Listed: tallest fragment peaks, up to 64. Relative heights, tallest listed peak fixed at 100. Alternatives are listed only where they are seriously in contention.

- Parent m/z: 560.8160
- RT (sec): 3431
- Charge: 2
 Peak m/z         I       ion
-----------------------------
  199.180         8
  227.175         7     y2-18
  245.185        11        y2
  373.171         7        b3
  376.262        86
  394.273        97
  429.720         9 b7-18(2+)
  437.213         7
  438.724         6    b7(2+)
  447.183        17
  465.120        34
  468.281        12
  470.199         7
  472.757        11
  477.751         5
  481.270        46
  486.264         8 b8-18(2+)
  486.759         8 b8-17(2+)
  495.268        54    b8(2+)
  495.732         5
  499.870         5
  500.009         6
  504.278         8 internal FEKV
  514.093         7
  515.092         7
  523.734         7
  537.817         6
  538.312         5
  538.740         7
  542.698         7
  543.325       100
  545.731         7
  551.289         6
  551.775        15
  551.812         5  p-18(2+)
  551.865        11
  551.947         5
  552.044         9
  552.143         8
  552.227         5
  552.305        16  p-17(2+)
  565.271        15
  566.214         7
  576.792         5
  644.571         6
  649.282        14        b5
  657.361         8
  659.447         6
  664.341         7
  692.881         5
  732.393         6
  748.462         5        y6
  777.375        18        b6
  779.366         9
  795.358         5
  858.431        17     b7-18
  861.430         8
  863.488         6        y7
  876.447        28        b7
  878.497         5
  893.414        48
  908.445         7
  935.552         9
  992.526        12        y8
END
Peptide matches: {"KEDFEKVIL": 0.99}
PTMs: none
Calculated monoisotopic mass: 1119.6176 Da
Error: -0.1 ppm
Backbone bonds with an ion: 7 of 8
From protein: Bifunctional glutamate/proline--tRNA ligase (EPRS1, P07814)
Taxon: Homo sapiens

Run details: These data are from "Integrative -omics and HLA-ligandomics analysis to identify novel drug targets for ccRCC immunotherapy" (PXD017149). The specimen is from Homo sapiens. No protease digestion was performed before the peptides were measured. Acquisition details: instrument LTQ Orbitrap, fragmentation CID.